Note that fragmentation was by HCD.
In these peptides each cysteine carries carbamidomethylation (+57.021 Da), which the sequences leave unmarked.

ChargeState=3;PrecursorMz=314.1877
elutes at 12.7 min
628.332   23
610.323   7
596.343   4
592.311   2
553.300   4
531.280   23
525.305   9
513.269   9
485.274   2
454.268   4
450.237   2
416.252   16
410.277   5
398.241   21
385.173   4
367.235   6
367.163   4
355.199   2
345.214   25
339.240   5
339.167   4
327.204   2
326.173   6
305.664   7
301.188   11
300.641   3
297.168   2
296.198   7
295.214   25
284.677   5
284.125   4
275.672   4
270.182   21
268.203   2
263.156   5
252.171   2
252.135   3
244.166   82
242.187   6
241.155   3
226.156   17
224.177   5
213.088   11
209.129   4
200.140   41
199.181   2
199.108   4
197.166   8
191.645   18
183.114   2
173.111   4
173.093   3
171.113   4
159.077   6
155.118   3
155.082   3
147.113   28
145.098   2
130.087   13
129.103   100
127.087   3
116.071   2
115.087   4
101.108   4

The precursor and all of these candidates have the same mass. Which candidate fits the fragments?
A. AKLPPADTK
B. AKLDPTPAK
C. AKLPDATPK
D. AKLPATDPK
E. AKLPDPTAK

C - AKLPDATPK. Count the b and y ions that match: 5 for A, 6 for B, 12 for C, 6 for D and 8 for E.

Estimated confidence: firm, 99%
Annotated peaks: {"y1-H2O": 129.103, "y2": 244.166, "b2": 200.140, "y1": 147.113, "y3": 345.214, "b3-H2O": 295.214, "y6": 628.332, "y5": 531.280, "y4-H2O": 398.241, "y2-H2O": 226.156, "y4": 416.252, "y1-NH3": 130.087, "int PD": 213.088, "y5-H2O": 513.269, "b5": 525.305, "y6-H2O": 610.323, "y6-H2O 2+": 305.664, "b3-NH3": 296.198, "int LPD": 326.173, "int KL": 242.187, "b5 2+": 263.156, "int KLP": 339.240, "b4": 410.277, "int PDAT": 385.173, "int KLPD": 454.268, "imm(K)": 101.108, "int PDA": 284.125, "int TP-CO": 171.113, "y3 2+": 173.111, "b6": 596.343, "int TP": 199.108, "int AT": 173.093, "int AT-H2O": 155.082, "y3-H2O": 327.204, "b2-NH3": 183.114, "int AT-CO": 145.098}